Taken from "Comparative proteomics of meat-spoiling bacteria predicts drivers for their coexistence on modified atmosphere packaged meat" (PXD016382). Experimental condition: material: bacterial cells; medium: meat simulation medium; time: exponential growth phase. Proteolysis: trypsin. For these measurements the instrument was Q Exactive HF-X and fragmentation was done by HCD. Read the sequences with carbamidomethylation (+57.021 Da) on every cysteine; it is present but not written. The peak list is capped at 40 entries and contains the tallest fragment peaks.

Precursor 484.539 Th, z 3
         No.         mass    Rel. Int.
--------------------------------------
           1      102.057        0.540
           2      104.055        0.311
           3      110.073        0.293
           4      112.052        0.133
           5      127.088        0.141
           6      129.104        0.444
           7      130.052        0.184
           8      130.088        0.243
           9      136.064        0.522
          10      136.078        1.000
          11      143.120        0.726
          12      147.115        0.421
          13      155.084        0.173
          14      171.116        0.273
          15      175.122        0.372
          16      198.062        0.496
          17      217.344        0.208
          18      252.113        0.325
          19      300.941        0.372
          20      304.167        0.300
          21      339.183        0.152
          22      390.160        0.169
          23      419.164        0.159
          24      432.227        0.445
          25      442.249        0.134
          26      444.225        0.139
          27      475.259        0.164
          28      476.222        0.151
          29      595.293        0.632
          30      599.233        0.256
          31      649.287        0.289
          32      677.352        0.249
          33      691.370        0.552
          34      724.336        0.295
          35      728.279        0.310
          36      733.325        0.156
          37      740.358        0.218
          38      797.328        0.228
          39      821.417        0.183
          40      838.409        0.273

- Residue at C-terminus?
  R (arginine).

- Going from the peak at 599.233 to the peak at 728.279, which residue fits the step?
  That is a gap of 129.046, so it matches glutamate (E) (residue mass 129.043).

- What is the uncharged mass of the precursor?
  First m/z − 1.00728, then × 3: 1450.595 Da.

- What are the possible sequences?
  HNMSEEEYQER, high, 99%

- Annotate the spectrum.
  - 175.122: y(1)+
- 304.167: y(2)+
- 432.227: y(3)+
- 595.293: y(4)+
- 724.336: y(5)+
- 252.113: b(2)+
- 599.233: b(5)+
- 728.279: b(6)+
- 102.057: immonium E
- 104.055: immonium M
- 110.073: immonium H
- 136.078: immonium Y

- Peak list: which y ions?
  y1, y2, y3, y4 and y5.

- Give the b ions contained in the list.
  b2, b5 and b6.